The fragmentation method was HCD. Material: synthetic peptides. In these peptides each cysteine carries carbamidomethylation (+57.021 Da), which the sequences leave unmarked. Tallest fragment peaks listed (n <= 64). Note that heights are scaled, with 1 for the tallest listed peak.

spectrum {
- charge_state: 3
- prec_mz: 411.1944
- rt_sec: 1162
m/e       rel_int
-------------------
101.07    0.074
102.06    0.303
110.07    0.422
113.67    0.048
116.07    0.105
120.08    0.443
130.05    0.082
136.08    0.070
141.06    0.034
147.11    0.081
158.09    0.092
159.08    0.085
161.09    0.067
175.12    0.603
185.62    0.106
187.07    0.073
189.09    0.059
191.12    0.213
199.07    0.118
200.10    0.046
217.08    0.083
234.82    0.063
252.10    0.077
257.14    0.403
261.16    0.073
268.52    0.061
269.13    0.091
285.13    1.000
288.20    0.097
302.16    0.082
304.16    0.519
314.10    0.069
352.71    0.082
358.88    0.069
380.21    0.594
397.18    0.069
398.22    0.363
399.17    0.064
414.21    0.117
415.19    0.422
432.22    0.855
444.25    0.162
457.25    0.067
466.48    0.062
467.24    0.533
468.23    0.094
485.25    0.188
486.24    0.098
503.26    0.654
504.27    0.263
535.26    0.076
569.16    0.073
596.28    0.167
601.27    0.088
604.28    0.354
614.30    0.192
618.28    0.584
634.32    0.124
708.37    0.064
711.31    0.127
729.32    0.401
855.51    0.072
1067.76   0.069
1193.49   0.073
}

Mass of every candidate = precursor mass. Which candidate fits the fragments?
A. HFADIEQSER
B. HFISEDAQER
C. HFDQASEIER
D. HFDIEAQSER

Option B: HFISEDAQER. The matched b and y ions number 3 for A, 10 for B, 3 for C and 3 for D.

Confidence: 99%
What each peak is: y1 175.12, y2 304.16, y3 432.22, y4 503.26, y5 618.28, b2 285.13, b3 398.22, b4 485.25, b5 614.30, b6 729.32, y1-NH3 158.09, y3-H2O 414.21, y3-NH3 415.19, b3-H2O 380.21, b4-H2O 467.24, b5-H2O 596.28, b6-H2O 711.31, a2 257.14, internal-DA-CO 159.08, internal-DA 187.07, internal-SE-CO 189.09, internal-SE-H2O 199.07, internal-AQ 200.10, internal-SE 217.08, internal-FI 261.16, immonium Q 101.07, immonium E 102.06, immonium H 110.07, immonium F 120.08